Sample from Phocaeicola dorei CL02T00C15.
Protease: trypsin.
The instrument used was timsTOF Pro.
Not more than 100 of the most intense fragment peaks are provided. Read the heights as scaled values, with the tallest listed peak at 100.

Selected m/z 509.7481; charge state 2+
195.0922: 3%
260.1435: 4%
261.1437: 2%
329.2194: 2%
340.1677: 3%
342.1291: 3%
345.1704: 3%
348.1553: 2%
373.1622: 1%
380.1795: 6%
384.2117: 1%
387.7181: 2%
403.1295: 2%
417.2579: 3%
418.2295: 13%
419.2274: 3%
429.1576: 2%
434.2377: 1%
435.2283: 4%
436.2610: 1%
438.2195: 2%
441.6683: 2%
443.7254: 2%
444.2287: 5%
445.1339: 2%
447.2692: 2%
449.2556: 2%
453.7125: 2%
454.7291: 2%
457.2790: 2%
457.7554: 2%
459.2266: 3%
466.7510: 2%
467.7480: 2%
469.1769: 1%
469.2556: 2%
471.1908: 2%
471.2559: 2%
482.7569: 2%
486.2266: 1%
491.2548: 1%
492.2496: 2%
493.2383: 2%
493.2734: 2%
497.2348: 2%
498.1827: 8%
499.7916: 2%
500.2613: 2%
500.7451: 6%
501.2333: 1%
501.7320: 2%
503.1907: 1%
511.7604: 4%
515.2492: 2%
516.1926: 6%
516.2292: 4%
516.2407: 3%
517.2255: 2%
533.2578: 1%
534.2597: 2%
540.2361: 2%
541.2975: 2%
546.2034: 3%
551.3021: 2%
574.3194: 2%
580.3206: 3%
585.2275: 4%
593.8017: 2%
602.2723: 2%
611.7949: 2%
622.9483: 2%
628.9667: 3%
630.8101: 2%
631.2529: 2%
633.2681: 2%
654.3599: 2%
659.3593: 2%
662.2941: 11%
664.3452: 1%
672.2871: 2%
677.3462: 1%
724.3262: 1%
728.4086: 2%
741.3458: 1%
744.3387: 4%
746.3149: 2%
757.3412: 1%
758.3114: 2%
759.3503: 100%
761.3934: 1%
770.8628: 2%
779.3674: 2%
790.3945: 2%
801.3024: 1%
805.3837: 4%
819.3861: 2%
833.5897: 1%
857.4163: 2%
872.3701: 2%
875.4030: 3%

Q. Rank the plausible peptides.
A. MKPEDSSPK
Chance of being right: 99%

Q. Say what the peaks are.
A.
m/z 260.1435: b_2
m/z 340.1677: b_3-NH3
m/z 342.1291: internal PED
m/z 380.1795: y_7++
m/z 418.2295: y_4
m/z 435.2283: y_8-H2O++
m/z 444.2287: y_8++
m/z 500.7451: prec-H2O++
m/z 501.2333: prec-NH3++
m/z 501.7320: prec-NH3++ iso1
m/z 515.2492: y_5-H2O
m/z 516.1926: internal PEDSS
m/z 516.2292: y_5-NH3
m/z 533.2578: y_5
m/z 662.2941: y_6
m/z 741.3458: y_7-H2O
m/z 758.3114: b_7-NH3
m/z 759.3503: y_7
m/z 872.3701: b_8

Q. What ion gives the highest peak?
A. It is y_7 at m/z 759.3503: the last 7 residues (PEDSSPK), charge 1+.